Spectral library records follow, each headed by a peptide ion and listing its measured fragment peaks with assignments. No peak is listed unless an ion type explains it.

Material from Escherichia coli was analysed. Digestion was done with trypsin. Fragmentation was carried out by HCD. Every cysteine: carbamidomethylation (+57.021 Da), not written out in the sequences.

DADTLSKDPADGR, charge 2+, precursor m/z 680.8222
159.076=10 = a2
175.119=9 = y1
187.071=13 = b2
217.082=19 = int. DT
232.140=45 = y2
302.099=14 = b3
385.134=18 = b4-18
403.145=27 = b4
498.223=13 = b5-18
515.258=100 = y5
530.276=15 = y10(2+)
587.788=14 = y11(2+)
603.263=8 = b6
623.309=11 = y12(2+)
630.285=27 = y6
758.379=18 = y7
828.380=8 = b8-18
845.413=60 = y8
846.392=43 = b8
958.500=20 = y9
1059.543=8 = y10
1129.494=13 = b11
Chance of being right: 99%

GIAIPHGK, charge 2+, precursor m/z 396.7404
171.113=39 = b2
204.133=8 = y2
242.150=30 = b3
341.193=20 = y3
419.242=5 = int. AIPH
420.235=30 = y4-18
438.246=100 = y4
551.329=14 = y5
622.367=63 = y6
Chance of being right: 99%